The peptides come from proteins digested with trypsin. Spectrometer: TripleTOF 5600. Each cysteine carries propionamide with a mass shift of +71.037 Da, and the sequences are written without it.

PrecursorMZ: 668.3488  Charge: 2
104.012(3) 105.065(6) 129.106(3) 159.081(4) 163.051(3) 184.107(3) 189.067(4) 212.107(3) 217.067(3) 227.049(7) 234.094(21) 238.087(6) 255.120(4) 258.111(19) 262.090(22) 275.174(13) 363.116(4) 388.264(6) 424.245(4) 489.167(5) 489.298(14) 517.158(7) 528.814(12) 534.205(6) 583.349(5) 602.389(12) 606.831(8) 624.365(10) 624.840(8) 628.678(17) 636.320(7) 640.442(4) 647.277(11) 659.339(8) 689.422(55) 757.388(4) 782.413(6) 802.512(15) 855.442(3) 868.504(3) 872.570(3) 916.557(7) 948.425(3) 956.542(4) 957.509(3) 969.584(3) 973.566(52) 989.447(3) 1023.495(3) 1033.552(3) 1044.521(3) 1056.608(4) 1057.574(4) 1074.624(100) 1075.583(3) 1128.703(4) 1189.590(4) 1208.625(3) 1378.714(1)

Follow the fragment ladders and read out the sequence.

The precursor appears at m/z 668.3488 with charge 2+; its neutral mass is 1334.683 Da.

Reading from the C-terminal end, the y series starts at water plus a proton (19.018):
y2 275.174: +256.156 = a gap consistent with K + Q
y3 388.264: +113.090 = L/I
y4 489.298: +101.034 = T
y5 602.389: +113.091 = L/I
y6 689.422: +87.033 = S
y7 802.512: +113.090 = L/I
y8 916.557: +114.045 = N
y9 973.566: +57.009 = G
y10 1074.624: +101.058 = T
Taking the last y ion from MH+ leaves 261.07 = a gap consistent with C(+71.04) + S, or M(+15.99) + N

The b ions, taken from the N-terminus, build up from a proton (1.007):
b2 262.090: +261.083 = a gap consistent with C(+71.04) + S, or M(+15.99) + N
b? 534.205: +272.115 = a stretch that the mass alone does not identify
b? 647.277: +113.072 = L/I
b? 1189.590: +542.313 = a stretch that the mass alone does not identify
Between the last b ion and the whole peptide (MH+ - H2O): 128.09 = K

Between the cleavages of b 1189.590 and y 275.174, by the precursor mass: 128.07 = Q

Reading, N- to C-terminus: {261.083}TGNLSLTLQK (unresolved stretches are given as masses). L stands for leucine or isoleucine, which have the same mass.

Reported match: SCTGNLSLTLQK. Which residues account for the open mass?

Gap 261.083 -> SC[Propionamide] (261.078)
Peptide mass: 1334.686 Da (calculated).

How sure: secure
What each peak is: 1074.62 is y10 | 689.42 is y6 | 973.57 is y9 | 262.09 is b2 | 234.09 is a2 | 802.51 is y7 | 489.30 is y4 | 275.17 is y2 | 528.81 is y10-H2O++ | 602.39 is y5 | 647.28 is b6 | 624.84 is y11++ | 659.34 is p-H2O++ | 916.56 is y8 | 388.26 is y3 | 534.21 is b5 | 956.54 is y9-NH3 | 1056.61 is y10-H2O | 1057.57 is y10-NH3 | 1189.59 is b11 | 1044.52 is b10-NH3